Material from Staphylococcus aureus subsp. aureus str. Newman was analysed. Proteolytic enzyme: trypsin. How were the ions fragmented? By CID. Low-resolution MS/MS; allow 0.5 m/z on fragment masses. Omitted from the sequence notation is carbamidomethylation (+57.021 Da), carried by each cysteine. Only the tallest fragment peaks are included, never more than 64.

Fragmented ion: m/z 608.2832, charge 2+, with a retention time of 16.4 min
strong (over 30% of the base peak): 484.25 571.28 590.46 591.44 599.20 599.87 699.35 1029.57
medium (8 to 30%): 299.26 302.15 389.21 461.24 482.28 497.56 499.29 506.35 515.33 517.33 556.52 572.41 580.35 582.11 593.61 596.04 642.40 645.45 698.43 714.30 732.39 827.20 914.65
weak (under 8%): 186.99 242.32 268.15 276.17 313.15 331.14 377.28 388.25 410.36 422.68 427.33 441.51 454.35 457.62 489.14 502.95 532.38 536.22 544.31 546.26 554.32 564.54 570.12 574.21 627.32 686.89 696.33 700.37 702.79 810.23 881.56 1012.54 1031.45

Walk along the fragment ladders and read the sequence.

The precursor has m/z 608.2832 and charge 2+, which gives a neutral mass of 1214.552 Da.

y ladder, read from the C-terminal end, beginning with water plus a proton (19.018):
y? 299.26: +280.24 = unidentified residues
y? 427.33: +128.07 = K/Q
y? 484.25: +56.92 = G
y? 571.28: +87.03 = S
y? 642.40: +71.12 = A
y? 699.35: +56.95 = G
y? 914.65: +215.30 = a mass that would fit K/Q + S, or N + T
y? 1029.57: +114.92 = D
Delta mass, final y ion to intact peptide (MH+): 185.99 = a mass that would fit W, or A + D, or E + G, or S + V

b ladder, starting at 1.007 for a proton, read from the N-terminus:
b? 186.99: +185.98 = a mass that would fit W, or A + D, or E + G, or S + V
b? 302.15: +115.16 = D
b? 389.21: +87.06 = S
b? 517.33: +128.12 = K/Q
b? 574.21: +56.88 = G
b? 645.45: +71.24 = A
b? 732.39: +86.94 = S
b? 1031.45: +299.06 = a mass that would fit L/I + W
Whole peptide (MH+, less water) minus the last b ion: 166.10 = unidentified residues

Joining the ladders at b 1031.45 and y 299.26: 114.14 = N

That gives (185.98 Da)DS(K/Q)GASG(K/Q)N(166.10 Da); these steps do not settle the rest.

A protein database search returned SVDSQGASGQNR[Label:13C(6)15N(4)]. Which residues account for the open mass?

185.98 Da is SV, whose residues add up to 186.100.
166.10 Da is R[Label:13C(6)15N(4)], whose residues add up to 166.109.
Its calculated mass is 1214.552 Da, and the precursor gives 1214.552.

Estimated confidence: 0.99
Marked peaks:
y2	299.26
y3	427.33
y4	484.25
y5	571.28
y6	642.40
y7	699.35
y9	914.65
y10	1029.57
y10++	515.33
b2	186.99
b3	302.15
b4	389.21
b5	517.33
b6	574.21
b7	645.45
b8	732.39
b11	1031.45
y3-NH3	410.36
y5-NH3	554.32
y10-NH3	1012.54
y10-H2O++	506.35
b5-H2O	499.29
b7-H2O	627.32
b8-H2O	714.30
a5	489.14
a6	546.26
parent-H2O++	599.20
y5 isotope	572.41
y7 isotope	700.37